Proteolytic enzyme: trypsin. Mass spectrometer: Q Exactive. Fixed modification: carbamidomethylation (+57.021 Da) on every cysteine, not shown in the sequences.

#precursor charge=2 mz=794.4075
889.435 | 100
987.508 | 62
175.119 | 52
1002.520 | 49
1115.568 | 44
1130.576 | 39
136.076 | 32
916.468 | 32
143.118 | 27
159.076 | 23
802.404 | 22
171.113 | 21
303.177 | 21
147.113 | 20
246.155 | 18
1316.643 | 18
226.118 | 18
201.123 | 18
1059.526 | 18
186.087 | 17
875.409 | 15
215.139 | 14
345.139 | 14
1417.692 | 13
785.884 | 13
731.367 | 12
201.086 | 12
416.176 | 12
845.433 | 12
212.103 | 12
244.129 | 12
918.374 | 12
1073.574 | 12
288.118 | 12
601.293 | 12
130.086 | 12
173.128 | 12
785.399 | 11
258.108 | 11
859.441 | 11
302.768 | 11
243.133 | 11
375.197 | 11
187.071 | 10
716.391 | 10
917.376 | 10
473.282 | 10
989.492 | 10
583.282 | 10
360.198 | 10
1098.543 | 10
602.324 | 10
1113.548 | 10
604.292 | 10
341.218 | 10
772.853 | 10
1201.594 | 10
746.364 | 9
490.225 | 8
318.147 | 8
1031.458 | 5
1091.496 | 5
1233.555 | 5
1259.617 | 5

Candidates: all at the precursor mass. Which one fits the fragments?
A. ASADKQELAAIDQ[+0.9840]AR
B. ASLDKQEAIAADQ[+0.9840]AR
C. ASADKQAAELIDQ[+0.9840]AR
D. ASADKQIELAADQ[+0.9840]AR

Answer: C

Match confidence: 99%
Peak labels:
987.508: y9
175.119: y1
1115.568: y10
916.468: y8
159.076: b2
246.155: y2
345.139: b4
785.884: precursor-NH3++
845.433: y7
212.103: b3-H2O
601.293: b6
785.399: precursor-H2O++
375.197: y3
716.391: y6
583.282: b6-H2O
1098.543: y10-NH3
490.225: y4